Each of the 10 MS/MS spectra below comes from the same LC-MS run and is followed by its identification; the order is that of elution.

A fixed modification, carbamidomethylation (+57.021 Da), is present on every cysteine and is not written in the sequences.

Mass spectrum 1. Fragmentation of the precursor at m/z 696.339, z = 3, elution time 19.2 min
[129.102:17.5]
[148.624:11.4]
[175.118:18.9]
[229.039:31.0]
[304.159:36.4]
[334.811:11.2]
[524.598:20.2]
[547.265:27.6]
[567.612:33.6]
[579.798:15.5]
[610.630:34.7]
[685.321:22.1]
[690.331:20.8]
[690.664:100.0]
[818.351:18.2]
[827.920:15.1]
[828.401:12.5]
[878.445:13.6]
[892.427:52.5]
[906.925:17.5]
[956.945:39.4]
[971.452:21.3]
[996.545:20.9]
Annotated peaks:
175.12 y(1) +R
304.16 y(2) +E
818.35 y(6)
579.80 y(9)²⁺ +ALR
567.61 y(13)³⁺
610.63 y(14)³⁺ +E
827.92 b(13)²⁺
892.43 b(14)²⁺ +E
956.95 b(15)²⁺ +E
906.93 y(14)-NH3²⁺
971.45 y(15)-NH3²⁺
690.33 precursor-H2O³⁺
690.66 precursor-NH3³⁺
Proposed sequence: KEEERQEALRQQEEER
Reliability: good
Explained intensity: 69%
Protein: Complexin-2 (CPLX2, Q6PUV4)
Position in protein: 33-48
Taxon: Homo sapiens
Stretches of unproven order: K1-E2, E4-E7, A8-R10, Q11-E13

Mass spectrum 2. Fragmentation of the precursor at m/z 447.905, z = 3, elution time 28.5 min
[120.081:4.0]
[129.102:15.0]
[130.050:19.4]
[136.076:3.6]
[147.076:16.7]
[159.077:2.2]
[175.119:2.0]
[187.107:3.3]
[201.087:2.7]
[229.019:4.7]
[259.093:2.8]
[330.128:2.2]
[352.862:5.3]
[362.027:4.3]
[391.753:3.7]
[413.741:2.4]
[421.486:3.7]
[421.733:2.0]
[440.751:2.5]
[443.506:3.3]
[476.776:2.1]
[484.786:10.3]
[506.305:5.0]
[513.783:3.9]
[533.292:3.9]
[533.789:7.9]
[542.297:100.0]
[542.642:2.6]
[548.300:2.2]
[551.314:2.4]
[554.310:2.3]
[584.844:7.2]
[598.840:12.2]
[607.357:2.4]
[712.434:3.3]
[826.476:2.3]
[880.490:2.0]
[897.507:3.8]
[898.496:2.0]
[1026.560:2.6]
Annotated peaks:
187.11 y(2) +AP
712.43 b(7)
826.48 b(8) +N
413.74 b(8)²⁺
897.51 b(9) +A
1026.56 b(10) +E
513.78 b(10)²⁺
880.49 b(9)-NH3
440.75 b(9)-NH3²⁺
Proposed sequence: KVKGADINAEEAP
Reliability: good
Explained intensity: 9%
Protein: Calcium/calmodulin-dependent protein kinase type IV (CAMK4, Q16566)
Position in protein: 402-414
Taxon: Homo sapiens
Stretches of unproven order: K1-I7, A12-P13

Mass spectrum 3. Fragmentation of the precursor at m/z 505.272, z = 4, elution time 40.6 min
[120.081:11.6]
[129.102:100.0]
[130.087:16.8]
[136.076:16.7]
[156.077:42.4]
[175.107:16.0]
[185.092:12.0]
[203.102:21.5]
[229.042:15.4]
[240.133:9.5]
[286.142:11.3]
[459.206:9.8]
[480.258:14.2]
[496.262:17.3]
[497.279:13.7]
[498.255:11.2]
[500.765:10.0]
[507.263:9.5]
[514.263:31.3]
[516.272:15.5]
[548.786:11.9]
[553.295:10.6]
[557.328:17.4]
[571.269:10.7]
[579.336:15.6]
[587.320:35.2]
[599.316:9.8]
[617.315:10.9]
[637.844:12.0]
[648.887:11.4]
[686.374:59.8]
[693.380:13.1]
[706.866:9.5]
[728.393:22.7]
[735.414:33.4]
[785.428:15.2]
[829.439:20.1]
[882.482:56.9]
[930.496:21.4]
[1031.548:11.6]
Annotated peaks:
156.08 y(1) +H
514.26 y(4) +TEK
728.39 y(6) +TI
829.44 y(7) +T
930.50 y(8) +T
1031.55 y(9) +T
516.27 y(9)²⁺
617.32 y(11)²⁺ +TT
557.33 b(5)
686.37 b(6) +E
785.43 b(7) +V
507.26 y(9)-H2O²⁺
500.77 precursor-H2O⁴⁺
459.21 internal-VTEE
Proposed sequence: KVVTEEVTTTTTTITEKH
Reliability: firm
Explained intensity: 37%
Protein: Ankyrin-2 (ANK2, Q01484)
Position in protein: 814-831
Taxon: Homo sapiens
Stretches of unproven order: K1-E5, T13-I14, T15-K17

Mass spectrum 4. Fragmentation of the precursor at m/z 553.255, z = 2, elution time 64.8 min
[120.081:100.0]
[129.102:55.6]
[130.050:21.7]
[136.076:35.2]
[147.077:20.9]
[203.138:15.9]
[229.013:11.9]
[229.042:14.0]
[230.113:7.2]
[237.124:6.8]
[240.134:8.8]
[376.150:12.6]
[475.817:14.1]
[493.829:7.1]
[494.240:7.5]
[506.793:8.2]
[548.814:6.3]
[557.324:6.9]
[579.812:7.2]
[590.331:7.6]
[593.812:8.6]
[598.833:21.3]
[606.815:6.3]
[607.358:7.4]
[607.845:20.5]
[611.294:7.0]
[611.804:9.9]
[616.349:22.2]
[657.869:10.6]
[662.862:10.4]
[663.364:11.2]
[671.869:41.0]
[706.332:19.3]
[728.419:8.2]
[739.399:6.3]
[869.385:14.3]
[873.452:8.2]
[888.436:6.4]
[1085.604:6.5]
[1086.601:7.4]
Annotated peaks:
237.12 y(2) +FA
494.24 b(4)
706.33 b(6) +PD
869.39 b(7) +Y
376.15 internal-YPD
120.08 imm(F)
136.08 imm(Y)
Proposed sequence: KAMYPDYFA
Reliability: good
Explained intensity: 31%
Protein: NADH dehydrogenase [ubiquinone] 1 beta subcomplex subunit 9 (NDUFB9, Q9Y6M9)
Position in protein: 112-120
Taxon: Homo sapiens
Stretches of unproven order: K1-Y4, P5-D6, F8-A9

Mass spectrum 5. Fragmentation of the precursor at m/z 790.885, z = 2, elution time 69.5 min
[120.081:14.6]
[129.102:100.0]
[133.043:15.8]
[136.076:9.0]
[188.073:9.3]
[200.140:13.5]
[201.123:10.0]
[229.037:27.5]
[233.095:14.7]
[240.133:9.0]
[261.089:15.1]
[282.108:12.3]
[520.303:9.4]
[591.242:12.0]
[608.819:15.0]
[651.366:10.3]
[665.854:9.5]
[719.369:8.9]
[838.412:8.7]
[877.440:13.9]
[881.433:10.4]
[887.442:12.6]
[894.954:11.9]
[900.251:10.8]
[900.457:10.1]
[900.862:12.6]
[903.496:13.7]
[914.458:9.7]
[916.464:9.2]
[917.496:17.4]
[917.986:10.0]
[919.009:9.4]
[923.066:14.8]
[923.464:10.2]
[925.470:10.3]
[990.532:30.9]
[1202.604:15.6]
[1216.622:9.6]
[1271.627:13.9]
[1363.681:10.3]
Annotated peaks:
591.24 y(5)
200.14 b(2) +KA
903.50 b(8)
990.53 b(9) +S
1202.60 b(11) +PD
201.12 y(2)-H2O
120.08 imm(F)
133.04 imm(C(cam))
Proposed sequence: KALVEFTNSPDCLS
Reliability: good
Explained intensity: 21%
Protein: Exportin-7 (XPO7, Q9UIA9)
Position in protein: 32-45
Taxon: Homo sapiens
Stretches of unproven order: K1-A2, L3-N8, P10-D11, C12-S14

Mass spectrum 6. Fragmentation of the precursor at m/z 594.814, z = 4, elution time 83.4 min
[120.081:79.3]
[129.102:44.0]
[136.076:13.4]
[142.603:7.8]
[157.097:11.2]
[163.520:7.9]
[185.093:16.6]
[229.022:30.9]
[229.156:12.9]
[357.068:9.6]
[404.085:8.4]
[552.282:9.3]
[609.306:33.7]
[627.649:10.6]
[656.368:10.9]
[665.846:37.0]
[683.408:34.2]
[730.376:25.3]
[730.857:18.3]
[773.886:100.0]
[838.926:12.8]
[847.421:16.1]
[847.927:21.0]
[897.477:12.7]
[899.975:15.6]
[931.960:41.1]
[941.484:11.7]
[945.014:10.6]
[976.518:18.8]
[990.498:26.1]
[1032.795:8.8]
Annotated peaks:
552.28 y(9)²⁺
609.31 y(10)²⁺ +N
665.85 y(11)²⁺ +L
730.38 y(12)²⁺ +E
773.89 y(13)²⁺ +S
847.42 y(14)²⁺ +F
683.41 b(6)
120.08 imm(F)
847.93 y(14)²⁺ M+1
Proposed sequence: KLALQEFSELNERMAELRAQ
Reliability: good
Explained intensity: 50%
Protein: Serine/threonine-protein kinase MRCK beta (CDC42BPB, Q9Y5S2)
Position in protein: 571-590
Taxon: Homo sapiens
Stretches of unproven order: K1-E6, E12-Q20

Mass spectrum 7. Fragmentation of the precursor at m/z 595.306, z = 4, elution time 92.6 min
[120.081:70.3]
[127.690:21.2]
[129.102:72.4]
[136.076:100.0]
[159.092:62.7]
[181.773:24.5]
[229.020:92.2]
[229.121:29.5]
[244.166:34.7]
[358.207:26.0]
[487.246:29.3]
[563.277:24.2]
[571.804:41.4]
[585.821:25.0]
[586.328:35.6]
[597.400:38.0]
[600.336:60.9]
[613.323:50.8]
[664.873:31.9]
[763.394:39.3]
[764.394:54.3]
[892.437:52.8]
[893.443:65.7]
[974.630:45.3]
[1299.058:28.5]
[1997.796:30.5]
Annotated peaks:
244.17 y(2) +PK
358.21 y(3) +N
487.25 y(4) +E
600.34 y(5) +L
763.39 y(6) +Y
892.44 y(7) +E
563.28 y(19)⁴⁺
129.10 y(1)-H2O
613.32 b(11)-NH3²⁺
136.08 imm(Y)
159.09 imm(W)
Proposed sequence: KNKGIIWGEDTLMEYLENPK
Reliability: good
Explained intensity: 47%
Protein: Cytochrome c (CYCS, P99999)
Position in protein: 54-73
Taxon: Homo sapiens
Stretches of unproven order: N2-M13, P19-K20

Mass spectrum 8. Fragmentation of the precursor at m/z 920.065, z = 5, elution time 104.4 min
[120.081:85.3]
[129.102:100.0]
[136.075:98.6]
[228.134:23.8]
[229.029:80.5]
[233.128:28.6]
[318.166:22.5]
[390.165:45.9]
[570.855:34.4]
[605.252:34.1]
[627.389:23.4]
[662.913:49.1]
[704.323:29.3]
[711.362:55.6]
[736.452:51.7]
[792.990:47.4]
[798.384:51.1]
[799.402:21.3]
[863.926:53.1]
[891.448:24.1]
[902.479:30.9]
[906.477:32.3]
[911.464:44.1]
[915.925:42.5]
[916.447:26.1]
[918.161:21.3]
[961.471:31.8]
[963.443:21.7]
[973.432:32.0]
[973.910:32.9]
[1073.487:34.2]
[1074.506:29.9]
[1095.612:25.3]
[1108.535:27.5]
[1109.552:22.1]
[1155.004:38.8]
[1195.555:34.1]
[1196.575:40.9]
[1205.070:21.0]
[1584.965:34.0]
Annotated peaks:
711.36 y(6)
798.38 y(7) +S
961.47 y(8) +Y
1108.54 y(9) +F
1195.56 y(10) +S
915.93 y(16)²⁺
973.43 y(17)²⁺ +D
1073.49 y(19)²⁺ +SL
1155.00 y(20)²⁺ +Y
570.86 b(10)²⁺
627.39 b(11)²⁺ +I
662.91 b(12)²⁺ +A
736.45 b(13)²⁺ +F
1584.97 b(14) +L
792.99 b(14)²⁺
916.45 precursor-H2O⁵⁺
228.13 internal-IN
390.17 internal-PYE
704.32 internal-PYESQV
120.08 imm(F)
136.08 imm(Y)
Proposed sequence: KVIKTLTEINIAFLPYESQVYSLDSADSFQSFYSPHKAQM
Reliability: good
Explained intensity: 57%
Protein: Syntaxin-binding protein 1 (STXBP1, P61764)
Position in protein: 125-164
Taxon: Homo sapiens
Stretches of unproven order: K1-N10, P15-V20, S22-L23, S25-Q30, P35-M40

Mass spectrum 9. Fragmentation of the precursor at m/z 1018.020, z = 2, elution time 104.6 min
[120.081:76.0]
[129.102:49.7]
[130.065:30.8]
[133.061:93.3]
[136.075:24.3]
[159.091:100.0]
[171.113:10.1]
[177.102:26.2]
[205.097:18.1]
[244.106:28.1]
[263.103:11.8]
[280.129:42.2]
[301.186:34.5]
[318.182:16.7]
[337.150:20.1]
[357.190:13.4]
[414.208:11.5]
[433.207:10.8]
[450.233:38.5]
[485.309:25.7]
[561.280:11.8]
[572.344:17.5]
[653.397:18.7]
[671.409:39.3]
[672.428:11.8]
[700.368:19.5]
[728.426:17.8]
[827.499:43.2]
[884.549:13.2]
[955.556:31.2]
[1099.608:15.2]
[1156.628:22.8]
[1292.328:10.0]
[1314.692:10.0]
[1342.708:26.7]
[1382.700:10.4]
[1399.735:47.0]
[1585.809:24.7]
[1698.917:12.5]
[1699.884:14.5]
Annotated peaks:
133.06 y(1) +N
280.13 y(2) +F
337.15 y(3) +G
450.23 y(4) +L
485.31 b(5)
572.34 b(6) +S
671.41 b(7) +V
728.43 b(8) +G
827.50 b(9) +V
955.56 b(10) +Q
1099.61 b(12) +GS
1156.63 b(13) +G
1342.71 b(14) +W
1399.74 b(15) +G
700.37 b(15)²⁺
1585.81 b(16) +W
263.10 y(2)-NH3
433.21 y(4)-NH3
653.40 b(7)-H2O
1382.70 b(15)-NH3
171.11 internal-LG
177.10 internal-GF-CO
205.10 internal-GF
244.11 internal-GW
318.18 internal-LGF
357.19 internal-GWL
120.08 imm(F)
159.09 imm(W)
Proposed sequence: KLTAASVGVQGSGWGWLGFN
Reliability: firm
Explained intensity: 79%
Protein: Superoxide dismutase [Mn], mitochondrial (SOD2, P04179)
Position in protein: 134-153
Taxon: Homo sapiens
Stretches of unproven order: K1-A5, G11-S12

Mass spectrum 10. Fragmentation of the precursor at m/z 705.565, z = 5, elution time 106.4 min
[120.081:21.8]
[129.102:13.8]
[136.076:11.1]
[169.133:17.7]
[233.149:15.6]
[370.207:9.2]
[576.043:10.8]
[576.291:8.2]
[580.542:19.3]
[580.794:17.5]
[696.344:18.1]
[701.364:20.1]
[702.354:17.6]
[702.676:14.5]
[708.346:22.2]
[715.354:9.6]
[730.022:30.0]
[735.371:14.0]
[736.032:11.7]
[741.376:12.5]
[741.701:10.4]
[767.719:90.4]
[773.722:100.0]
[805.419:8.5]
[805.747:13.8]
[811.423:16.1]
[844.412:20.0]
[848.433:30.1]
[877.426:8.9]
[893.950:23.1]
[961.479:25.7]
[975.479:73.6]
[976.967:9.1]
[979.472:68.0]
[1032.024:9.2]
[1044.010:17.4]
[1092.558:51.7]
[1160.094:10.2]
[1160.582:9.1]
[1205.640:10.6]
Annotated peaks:
233.15 y(2) +TL
370.21 y(3) +H
708.35 y(19)³⁺
741.38 y(20)³⁺ +V
773.72 y(21)³⁺ +P
811.42 y(22)³⁺ +L
701.36 b(6)
848.43 b(7) +F
979.47 b(8) +M
1092.56 b(9) +I
1205.64 b(10) +L
120.08 imm(F)
136.08 imm(Y)
Proposed sequence: KLAMQEFMILPVGAESFRDAMRLGAEVYHTL
Reliability: good
Explained intensity: 42%
Protein: Gamma-enolase (ENO2, P09104)
Position in protein: 162-192
Taxon: Homo sapiens
Stretches of unproven order: K1-E6, G13-Y28, T30-L31

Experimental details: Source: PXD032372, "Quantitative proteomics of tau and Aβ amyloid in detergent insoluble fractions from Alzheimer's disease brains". Sample organism: Homo sapiens. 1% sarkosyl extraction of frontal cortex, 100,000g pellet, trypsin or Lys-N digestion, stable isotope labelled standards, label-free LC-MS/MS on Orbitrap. Recorded for this sample: material: frontal cortex; clinical group: Alzheimer's disease. Proteins were proteolysed with Lys-N. The instrument was Orbitrap Eclipse, and the fragmentation method was HCD.